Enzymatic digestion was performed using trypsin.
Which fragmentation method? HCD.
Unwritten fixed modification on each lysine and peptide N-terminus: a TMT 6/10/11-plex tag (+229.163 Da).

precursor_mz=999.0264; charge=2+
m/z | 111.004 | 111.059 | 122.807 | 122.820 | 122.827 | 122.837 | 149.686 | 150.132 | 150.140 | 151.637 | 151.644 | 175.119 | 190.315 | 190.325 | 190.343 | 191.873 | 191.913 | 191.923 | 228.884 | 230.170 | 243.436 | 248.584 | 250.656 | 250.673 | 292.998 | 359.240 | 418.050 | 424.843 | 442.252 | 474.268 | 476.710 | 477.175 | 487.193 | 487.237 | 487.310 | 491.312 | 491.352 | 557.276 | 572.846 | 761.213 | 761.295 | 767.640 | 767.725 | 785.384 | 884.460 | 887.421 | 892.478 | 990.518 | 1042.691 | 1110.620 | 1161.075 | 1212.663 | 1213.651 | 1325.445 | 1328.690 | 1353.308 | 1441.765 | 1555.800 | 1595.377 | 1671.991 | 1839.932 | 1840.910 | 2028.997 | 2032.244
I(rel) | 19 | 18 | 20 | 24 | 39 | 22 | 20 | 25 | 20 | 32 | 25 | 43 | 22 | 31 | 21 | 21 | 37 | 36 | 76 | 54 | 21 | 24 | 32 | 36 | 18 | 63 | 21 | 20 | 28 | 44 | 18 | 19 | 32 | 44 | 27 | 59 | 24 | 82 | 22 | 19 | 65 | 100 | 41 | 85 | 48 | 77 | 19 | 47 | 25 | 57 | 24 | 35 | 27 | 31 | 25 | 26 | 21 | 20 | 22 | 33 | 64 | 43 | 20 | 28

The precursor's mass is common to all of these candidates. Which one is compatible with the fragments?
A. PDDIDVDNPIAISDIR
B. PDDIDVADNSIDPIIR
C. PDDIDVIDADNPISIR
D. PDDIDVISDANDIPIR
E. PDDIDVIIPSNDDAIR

Choice E, PDDIDVIIPSNDDAIR.

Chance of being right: 99%
Ions assigned: y1 = 175.12; whole tag = 230.17; y3 = 359.24; b2 = 442.25; y4 = 474.27; b3 = 557.28; b5 = 785.38; b6 = 884.46; y8 = 887.42; precursor-NH3²⁺ = 990.52; b8 = 1110.62; y11 = 1212.66; y14 = 1555.80